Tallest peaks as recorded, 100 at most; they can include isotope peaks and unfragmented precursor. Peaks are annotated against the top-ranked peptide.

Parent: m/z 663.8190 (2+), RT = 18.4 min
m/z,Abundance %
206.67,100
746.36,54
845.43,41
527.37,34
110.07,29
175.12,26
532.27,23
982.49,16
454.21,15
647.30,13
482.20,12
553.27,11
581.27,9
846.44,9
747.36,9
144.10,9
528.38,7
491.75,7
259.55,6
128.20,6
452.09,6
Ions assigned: 175.12 y1 +R; 532.27 y4 +EVE; 647.30 y5 +D; 746.36 y6 +V; 845.43 y7 +V; 982.49 y8 +H; 491.75 y8(2+); 482.20 b5; 581.27 b6 +V; 454.21 a5; 553.27 a6; 110.07 imm(H); 747.36 y6 isotope; 846.44 y7 isotope
Peptide matches:
* GGTEHVVDEVER (confidence 99%)
Mods: none
Calculated monoisotopic mass: 1325.6212 Da
Bonds covered: 6 of 11
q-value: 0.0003
Protein: Thermosome subunit (PFDSM3638_09940, A0A5C0XS07)
Species: Pyrococcus furiosus
Precursor neutral mass: 1325.623 Da

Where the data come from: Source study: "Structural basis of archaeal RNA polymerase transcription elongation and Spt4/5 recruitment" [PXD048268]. Biological source: Pyrococcus furiosus. His-tag pulldown on MagneHis beads from lysed cells, acetone precipitation, SDS-PAGE with 23 gel slices, in-gel trypsin digestion, C18 nanoLC, Q Exactive HF DDA Top30; Mascot-merged results per lane. Sample details: strain: HisOnly; material: His-tag affinity eluate from cell lysate; genotype: plasmid expressing 6xHis-tag only; treatment: pulldown bait: His-tag only (control); time: 12 hours growth; medium: half-strength SME with yeast extract, peptone, pyruvate; setting: 95 °C, anaerobic. Digested with trypsin. Analysis was carried out on Q Exactive HF.